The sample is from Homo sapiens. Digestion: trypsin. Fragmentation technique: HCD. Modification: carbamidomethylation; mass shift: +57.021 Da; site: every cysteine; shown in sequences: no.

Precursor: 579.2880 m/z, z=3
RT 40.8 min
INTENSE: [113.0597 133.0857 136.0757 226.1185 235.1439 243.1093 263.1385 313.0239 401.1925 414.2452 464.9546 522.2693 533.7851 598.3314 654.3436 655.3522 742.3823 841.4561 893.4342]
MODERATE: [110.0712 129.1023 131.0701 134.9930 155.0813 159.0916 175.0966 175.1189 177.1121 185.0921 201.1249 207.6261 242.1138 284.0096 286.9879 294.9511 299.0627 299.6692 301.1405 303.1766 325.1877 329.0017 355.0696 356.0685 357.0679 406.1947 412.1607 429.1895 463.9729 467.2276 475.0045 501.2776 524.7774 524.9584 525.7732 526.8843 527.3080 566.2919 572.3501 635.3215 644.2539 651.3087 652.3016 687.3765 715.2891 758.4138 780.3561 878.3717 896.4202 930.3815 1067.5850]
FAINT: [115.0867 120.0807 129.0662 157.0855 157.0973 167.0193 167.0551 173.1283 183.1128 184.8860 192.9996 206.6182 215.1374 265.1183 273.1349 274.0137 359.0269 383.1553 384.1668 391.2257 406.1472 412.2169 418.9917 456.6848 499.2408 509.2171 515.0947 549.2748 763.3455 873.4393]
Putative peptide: AGNWPGSPQVSGPSPAAR
Assignment confidence: confident, 99%
Other possibilities: nothing close
Molecular formula: C75H114N24O24
Error: -0.9 ppm
Protein match: Mediator of RNA polymerase II transcription subunit 14 (MED14, O60244)
Position in protein: 1106-1123
Neutral mass: 1734.842 Da
Ion assignments: 742.38 = y8; 655.35 = y7; 598.33 = y6; 414.25 = y4; 243.11 = b3; 401.19 = a4; 654.34 = y14²⁺; 841.46 = y9; 533.79 = y11²⁺; 159.09 = immonium W; 175.12 = y1; 299.67 = y6²⁺; 467.23 = internal-PGSPQ; 429.19 = b4; 566.29 = internal-PGSPQV; 501.28 = y5; 242.11 = internal-PGS; 878.37 = b9-NH3; 524.78 = y11-H2O²⁺; 207.63 = y4²⁺; 412.16 = b4-NH3; 325.19 = internal-PQV; 509.22 = b5-NH3; 412.22 = internal-SPQV; 129.07 = b2